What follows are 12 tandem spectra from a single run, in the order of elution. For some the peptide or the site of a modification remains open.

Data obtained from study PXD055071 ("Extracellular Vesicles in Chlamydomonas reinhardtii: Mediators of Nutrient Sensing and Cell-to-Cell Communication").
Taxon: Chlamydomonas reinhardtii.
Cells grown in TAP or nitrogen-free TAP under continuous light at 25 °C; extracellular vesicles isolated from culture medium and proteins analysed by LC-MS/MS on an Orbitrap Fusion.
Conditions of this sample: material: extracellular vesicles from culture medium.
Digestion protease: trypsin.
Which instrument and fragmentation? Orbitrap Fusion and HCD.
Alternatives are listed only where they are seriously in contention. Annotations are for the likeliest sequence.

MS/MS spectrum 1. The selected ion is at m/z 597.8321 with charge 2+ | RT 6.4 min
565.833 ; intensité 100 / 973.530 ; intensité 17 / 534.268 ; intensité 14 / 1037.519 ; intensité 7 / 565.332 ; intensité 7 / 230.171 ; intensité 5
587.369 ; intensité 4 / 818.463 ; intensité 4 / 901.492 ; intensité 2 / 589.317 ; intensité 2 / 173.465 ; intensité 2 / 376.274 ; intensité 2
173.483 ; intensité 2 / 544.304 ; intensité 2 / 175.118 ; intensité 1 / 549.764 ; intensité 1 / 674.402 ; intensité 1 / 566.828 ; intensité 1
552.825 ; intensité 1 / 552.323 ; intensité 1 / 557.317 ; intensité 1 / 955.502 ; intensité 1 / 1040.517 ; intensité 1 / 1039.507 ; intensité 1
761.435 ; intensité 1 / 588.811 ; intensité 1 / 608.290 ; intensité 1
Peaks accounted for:
y_1	376.274
y_3	587.369
y_4	674.402
y_5	761.435
y_6	818.463
b_4	608.290
precursor-CH4SO++	565.833
precursor-NH3++	589.317
tag ion	230.171
Top candidate: [+229.1629]-M[+15.9949]GSSPNK[+229.1629] (confidence 90%)
Calculated monoisotopic mass: 1193.6480 Da
Matched intensity: 65%
Observed mass: 1193.650 Da

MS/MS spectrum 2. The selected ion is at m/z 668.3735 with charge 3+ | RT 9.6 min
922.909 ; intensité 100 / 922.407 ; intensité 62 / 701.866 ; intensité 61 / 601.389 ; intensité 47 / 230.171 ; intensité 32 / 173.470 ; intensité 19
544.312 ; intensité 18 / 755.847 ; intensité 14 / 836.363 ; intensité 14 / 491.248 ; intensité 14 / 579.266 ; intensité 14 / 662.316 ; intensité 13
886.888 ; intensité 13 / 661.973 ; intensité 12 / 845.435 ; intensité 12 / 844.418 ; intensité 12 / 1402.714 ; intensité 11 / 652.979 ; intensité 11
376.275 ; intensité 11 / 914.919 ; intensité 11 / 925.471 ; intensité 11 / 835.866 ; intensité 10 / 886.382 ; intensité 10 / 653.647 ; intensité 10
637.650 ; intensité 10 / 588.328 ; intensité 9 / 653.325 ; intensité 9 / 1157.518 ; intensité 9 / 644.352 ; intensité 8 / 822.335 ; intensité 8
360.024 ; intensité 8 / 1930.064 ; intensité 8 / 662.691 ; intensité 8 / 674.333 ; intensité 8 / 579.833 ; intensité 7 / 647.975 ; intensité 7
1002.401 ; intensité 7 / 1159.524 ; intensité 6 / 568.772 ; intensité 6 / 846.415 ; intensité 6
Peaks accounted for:
y_1	376.275
y_3	601.389
b_6++	544.312
b_7++	579.833
b_8++	644.352
b_9	1402.714
b_9++	701.866
precursor-NH3+++	662.691
tag ion	230.171
Top candidate: [+229.1629]-K[+229.1629]NAGEEAEDPQK[+229.1629] (confidence 70%); or another sequence or form (confidence 30%)
Observed mass: 2002.099 Da

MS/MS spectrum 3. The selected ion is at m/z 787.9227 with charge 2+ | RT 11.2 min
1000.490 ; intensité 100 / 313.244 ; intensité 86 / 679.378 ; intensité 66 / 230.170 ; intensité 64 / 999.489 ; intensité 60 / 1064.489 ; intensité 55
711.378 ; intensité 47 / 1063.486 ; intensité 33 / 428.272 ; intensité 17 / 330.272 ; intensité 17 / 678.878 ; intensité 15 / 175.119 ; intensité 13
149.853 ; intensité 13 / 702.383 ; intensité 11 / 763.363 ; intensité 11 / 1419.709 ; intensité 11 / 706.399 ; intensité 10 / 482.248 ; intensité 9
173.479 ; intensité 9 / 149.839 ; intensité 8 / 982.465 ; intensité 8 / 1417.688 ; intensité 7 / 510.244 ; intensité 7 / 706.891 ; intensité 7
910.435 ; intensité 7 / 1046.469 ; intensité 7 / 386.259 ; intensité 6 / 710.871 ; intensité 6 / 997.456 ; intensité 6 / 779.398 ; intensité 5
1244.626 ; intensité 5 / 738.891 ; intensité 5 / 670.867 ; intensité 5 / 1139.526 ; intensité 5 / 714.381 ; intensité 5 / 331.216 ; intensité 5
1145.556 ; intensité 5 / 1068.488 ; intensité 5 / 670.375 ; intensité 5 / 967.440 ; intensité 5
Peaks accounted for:
y_1	175.119
y_7	702.383
y_12	1244.626
b_1	331.216
b_9	1145.556
y_10-H2O	999.489
precursor-NH3++	779.398
tag ion	230.170
Top candidate: [+229.1629]-TVQAEDNSAALAR (confidence 55%); or another sequence or form (confidence 45%)
Observed mass: 1573.831 Da

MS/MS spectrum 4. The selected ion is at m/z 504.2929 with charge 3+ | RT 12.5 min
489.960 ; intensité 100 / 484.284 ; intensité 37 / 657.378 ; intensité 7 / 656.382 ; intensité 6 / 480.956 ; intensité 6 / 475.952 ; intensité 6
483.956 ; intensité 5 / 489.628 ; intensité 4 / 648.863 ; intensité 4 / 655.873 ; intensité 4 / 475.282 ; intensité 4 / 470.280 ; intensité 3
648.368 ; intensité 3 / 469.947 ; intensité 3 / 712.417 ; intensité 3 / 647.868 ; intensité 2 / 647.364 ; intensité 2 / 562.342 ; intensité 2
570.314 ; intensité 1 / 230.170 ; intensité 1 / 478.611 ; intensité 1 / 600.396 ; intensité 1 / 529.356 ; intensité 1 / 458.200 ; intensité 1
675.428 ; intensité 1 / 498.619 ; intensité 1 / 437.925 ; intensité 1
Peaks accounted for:
b_5	656.382
precursor-NH3+++	498.619
tag ion	230.170
Top candidate: [+229.1629]-LGGAQTVHETIR (confidence 35%); or another sequence or form (confidence 65%)
Observed mass: 1509.857 Da

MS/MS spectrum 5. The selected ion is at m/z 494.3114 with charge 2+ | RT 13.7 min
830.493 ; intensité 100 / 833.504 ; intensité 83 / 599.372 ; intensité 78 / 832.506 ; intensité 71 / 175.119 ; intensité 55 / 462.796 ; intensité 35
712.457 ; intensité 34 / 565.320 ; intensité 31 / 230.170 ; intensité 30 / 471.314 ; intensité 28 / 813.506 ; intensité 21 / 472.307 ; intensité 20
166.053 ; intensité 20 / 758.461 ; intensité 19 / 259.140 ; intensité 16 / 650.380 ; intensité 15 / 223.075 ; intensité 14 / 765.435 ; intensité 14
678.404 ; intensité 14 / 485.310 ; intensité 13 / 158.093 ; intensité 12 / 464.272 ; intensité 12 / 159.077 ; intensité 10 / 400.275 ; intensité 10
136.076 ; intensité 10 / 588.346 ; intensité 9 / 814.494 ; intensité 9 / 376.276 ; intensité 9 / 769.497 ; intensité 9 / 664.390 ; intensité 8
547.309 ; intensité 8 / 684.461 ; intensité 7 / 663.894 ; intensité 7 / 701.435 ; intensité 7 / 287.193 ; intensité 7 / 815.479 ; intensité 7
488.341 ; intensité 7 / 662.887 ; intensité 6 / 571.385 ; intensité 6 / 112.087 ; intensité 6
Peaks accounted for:
y_1	175.119
y_5	588.346
y_6	701.435
b_1	287.193
b_2	400.275
b_3	471.314
b_4	599.372
b_5	712.457
b_6	813.506
y_1-NH3	158.093
y_2-NH3	259.140
a_5	684.461
precursor-H2O++	485.310
immonium R-NH3	112.087
tag ion	230.170
Top candidate: [+229.1629]-GLAQITR (confidence 90%)
Calculated monoisotopic mass: 986.6076 Da
Matched intensity: 38%
Source protein: CCT-theta (CHLRE_03g168450v5, A8IF08)
Location: 36-42
Species: Chlamydomonas reinhardtii
Observed mass: 986.608 Da

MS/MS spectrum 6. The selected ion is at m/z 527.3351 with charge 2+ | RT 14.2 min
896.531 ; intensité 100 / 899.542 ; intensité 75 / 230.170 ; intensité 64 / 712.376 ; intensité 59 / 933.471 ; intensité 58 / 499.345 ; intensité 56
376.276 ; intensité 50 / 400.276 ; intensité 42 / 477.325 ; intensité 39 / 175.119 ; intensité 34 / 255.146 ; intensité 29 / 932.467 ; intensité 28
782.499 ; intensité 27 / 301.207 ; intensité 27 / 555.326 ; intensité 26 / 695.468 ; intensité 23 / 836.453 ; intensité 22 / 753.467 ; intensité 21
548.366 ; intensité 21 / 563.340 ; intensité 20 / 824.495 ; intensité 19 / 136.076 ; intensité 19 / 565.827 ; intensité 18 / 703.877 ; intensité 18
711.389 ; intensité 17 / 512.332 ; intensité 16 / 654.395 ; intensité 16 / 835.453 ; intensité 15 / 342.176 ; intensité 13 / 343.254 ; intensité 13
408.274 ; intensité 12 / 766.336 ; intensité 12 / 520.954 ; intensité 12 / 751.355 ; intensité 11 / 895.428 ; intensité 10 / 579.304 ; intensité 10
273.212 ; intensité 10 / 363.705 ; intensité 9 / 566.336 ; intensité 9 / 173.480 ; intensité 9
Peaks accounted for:
y_1	175.119
y_5	555.326
y_6	654.395
y_7	753.467
b_1	301.207
b_2	400.276
b_3	499.345
b_5	695.468
b_6	782.499
y_2-NH3	255.146
y_3-NH3	342.176
a_1	273.212
tag ion	230.170
Top candidate: [+229.1629]-AVVPVSPR (confidence 95%)
Calculated monoisotopic mass: 1052.6545 Da
Matched intensity: 36%
Source protein: LysM domain-containing protein (CHLRE_17g736100v5, A0A2K3CRE5)
Location: 1007-1014
Species: Chlamydomonas reinhardtii
Observed mass: 1052.656 Da

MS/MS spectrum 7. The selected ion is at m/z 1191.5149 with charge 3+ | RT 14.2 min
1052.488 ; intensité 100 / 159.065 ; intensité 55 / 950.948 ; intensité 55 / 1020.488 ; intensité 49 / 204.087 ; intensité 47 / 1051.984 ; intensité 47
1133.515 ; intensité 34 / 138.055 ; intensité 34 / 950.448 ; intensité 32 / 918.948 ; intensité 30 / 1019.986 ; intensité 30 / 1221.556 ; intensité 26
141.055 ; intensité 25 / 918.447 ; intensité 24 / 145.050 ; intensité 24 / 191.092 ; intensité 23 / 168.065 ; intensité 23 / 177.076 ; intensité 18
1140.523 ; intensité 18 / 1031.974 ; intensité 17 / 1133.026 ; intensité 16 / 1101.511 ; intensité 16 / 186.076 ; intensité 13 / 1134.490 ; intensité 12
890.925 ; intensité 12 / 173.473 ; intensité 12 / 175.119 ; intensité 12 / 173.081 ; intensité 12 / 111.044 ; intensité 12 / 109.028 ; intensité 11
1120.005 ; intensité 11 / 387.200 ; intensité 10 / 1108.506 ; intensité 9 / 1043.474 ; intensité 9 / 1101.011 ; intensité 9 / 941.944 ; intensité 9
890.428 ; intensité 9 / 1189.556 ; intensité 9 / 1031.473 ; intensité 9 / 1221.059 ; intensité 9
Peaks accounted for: no ion series assigned
Top candidate: not identified
Observed mass: 3571.523 Da

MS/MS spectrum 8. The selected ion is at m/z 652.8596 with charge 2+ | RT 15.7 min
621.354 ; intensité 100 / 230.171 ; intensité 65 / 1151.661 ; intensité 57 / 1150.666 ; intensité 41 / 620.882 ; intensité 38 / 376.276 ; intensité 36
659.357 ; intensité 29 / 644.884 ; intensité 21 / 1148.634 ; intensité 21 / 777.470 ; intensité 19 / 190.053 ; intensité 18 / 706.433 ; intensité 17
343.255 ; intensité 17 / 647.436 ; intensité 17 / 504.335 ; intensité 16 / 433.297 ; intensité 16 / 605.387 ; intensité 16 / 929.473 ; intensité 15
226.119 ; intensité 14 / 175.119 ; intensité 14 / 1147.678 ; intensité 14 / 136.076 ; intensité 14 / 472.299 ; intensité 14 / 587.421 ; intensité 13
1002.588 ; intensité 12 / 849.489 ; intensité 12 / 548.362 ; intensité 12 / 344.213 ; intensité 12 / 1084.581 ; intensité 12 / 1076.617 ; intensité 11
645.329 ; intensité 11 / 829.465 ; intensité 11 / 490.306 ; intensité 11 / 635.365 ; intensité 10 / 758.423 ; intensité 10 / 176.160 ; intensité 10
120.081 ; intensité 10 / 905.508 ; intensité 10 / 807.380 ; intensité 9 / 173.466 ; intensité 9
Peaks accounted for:
y_1	376.276
y_2	433.297
y_3	504.335
y_4	605.387
y_5	706.433
y_6	777.470
y_8	1002.588
b_1	190.053
tag ion	230.171
Top candidate: [+42.0106]-M[+15.9949]LPQATTAGK[+229.1629] (confidence 99%)
Calculated monoisotopic mass: 1303.7009 Da
Matched intensity: 26%
Source protein: Uncharacterized protein (CHLRE_06g250350v5, A8HYT4)
Location: 1-10
Species: Chlamydomonas reinhardtii
Observed mass: 1303.705 Da

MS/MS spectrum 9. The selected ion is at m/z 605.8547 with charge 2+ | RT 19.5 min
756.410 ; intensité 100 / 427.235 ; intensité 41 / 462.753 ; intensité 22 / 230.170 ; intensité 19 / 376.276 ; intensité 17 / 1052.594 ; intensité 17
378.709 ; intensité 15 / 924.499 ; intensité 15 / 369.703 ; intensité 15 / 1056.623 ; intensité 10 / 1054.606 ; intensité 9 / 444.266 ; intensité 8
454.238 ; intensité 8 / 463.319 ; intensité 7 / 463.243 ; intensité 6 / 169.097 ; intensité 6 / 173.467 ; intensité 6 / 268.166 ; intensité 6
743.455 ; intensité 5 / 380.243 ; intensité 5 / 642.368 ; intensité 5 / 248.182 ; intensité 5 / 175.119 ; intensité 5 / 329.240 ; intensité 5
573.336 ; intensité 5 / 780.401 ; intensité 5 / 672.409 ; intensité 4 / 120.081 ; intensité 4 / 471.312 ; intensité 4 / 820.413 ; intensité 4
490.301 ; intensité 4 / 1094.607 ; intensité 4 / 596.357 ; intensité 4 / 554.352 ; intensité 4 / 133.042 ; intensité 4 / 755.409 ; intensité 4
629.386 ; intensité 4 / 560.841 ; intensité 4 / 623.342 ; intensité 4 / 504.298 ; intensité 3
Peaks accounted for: no ion series assigned
Top candidate: none found
Observed mass: 1209.695 Da

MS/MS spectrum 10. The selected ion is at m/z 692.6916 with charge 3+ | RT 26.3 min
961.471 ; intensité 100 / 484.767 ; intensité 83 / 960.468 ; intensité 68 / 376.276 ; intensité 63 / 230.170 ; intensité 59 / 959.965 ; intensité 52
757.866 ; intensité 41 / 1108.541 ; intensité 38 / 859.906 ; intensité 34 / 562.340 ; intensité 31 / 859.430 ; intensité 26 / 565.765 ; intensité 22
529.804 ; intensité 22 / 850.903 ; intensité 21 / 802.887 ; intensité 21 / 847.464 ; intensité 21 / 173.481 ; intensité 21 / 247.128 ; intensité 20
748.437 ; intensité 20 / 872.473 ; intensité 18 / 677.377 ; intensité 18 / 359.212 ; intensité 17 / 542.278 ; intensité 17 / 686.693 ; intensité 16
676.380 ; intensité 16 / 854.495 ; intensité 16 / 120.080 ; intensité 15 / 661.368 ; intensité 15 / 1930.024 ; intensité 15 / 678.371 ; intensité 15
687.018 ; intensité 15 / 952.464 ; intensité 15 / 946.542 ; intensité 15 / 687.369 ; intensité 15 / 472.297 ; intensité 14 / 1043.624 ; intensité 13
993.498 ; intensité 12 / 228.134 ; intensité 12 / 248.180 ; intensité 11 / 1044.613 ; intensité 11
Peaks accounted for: no ion series assigned
Top candidate: no peptide assigned
Observed mass: 2075.053 Da

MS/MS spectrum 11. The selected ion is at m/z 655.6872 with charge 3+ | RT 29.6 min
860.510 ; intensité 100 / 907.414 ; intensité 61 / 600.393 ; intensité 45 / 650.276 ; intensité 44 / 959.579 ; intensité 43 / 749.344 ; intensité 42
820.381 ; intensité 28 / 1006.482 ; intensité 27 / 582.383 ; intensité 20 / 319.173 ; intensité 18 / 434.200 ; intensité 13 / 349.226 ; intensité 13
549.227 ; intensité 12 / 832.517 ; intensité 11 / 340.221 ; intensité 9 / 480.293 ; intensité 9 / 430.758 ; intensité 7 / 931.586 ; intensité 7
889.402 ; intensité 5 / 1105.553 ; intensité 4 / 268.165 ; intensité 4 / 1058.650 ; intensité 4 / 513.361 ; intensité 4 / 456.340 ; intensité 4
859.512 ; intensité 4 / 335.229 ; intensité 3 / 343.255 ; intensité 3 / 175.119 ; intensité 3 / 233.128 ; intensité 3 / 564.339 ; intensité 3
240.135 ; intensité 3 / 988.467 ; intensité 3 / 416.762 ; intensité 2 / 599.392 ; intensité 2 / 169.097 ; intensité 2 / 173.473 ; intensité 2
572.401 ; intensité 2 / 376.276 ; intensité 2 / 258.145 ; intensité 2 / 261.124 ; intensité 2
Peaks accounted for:
y_1	175.119
y_3	319.173
y_4	434.200
y_5	549.227
y_6	650.276
y_7	749.344
y_8	820.381
y_9	907.414
y_10	1006.482
y_11	1105.553
b_1	343.255
b_2	456.340
b_3	513.361
b_4	600.393
b_6	860.510
b_7	959.579
b_8	1058.650
y_9-H2O	889.402
y_10-H2O	988.467
b_4-H2O	582.383
a_4	572.401
a_6	832.517
a_7	931.586
internal-PY-CO	233.128
internal-LGS-H2O	240.135
internal-LGS	258.145
internal-PY	261.124
Top candidate: [+229.1629]-LLGSPYVVSAVTDDSGR (confidence 95%); or [+229.1629]-LIGSPYVVSGITDDSGR (confidence 5%)
The evidence is split between these peptides.
Calculated monoisotopic mass: 1964.0418 Da
Matched intensity: 89%
Source protein: Chitinase (CHLRE_10g458350v5, A0A2K3DBP7)
Location: 6782-6798
Species: Chlamydomonas reinhardtii
Observed mass: 1964.040 Da

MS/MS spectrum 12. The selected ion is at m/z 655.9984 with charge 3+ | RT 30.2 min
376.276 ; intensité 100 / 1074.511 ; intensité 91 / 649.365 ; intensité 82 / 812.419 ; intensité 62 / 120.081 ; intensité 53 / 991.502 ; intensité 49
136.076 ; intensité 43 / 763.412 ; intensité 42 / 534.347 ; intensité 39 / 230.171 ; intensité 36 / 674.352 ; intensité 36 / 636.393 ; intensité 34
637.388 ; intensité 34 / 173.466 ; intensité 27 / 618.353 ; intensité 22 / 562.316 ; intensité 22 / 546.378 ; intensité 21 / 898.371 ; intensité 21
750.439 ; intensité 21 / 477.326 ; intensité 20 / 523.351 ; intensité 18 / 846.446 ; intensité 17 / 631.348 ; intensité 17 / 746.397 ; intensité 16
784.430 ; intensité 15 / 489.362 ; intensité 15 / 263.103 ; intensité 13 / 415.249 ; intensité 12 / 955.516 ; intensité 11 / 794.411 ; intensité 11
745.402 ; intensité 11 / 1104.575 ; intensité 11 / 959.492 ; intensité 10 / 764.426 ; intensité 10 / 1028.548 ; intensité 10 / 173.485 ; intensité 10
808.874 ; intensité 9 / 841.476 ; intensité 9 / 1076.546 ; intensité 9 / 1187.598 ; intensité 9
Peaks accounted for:
y_1	376.276
y_2	523.351
y_3	637.388
y_5	841.476
y_6	955.516
b_6	898.371
immonium F	120.081
tag ion	230.171
Top candidate: [+229.1629]-DM[+15.9949]GFDSINGFNFK[+229.1629] (confidence 90%)
Calculated monoisotopic mass: 1964.9708 Da
Matched intensity: 26%
Source protein: 1,3-beta-glucan synthase (CHLRE_13g574900v5, A0A2K3CZX6)
Location: 3057-3069
Species: Chlamydomonas reinhardtii
Observed mass: 1964.973 Da